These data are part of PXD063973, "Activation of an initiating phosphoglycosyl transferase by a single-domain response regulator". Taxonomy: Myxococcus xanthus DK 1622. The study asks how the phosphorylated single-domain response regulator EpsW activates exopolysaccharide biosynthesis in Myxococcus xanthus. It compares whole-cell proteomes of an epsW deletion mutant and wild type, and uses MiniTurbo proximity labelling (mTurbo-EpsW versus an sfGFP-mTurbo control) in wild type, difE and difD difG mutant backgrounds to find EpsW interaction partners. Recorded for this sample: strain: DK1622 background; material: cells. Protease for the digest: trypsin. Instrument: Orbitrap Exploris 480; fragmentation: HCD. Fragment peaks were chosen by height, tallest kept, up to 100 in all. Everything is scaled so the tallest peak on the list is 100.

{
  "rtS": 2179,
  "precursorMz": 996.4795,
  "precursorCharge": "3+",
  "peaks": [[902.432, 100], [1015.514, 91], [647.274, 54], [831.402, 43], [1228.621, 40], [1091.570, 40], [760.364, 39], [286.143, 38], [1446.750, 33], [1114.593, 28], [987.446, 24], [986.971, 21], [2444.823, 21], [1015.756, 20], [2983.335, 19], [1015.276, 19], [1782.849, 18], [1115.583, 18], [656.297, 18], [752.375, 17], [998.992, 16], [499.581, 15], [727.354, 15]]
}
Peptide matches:
#1 DVAAGNQASGDTTTLEDLNVLAALRQNDD | probable
PTMs: none | Explained intensity: 60% | Bond coverage: 9 of 28 | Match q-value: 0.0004 | Organism: Myxococcus xanthus | Neutral mass: 2986.417 Da | Residues whose order the peaks leave open: D1-A3, A4-Q7, A8-L18, R25-D29
Assignments: 286.143 (b3); 647.274 (y5); 656.297 (b7); 760.364 (y6); 831.402 (y7); 902.432 (y8); 1015.514 (y9); 1114.593 (y10); 1228.621 (y11)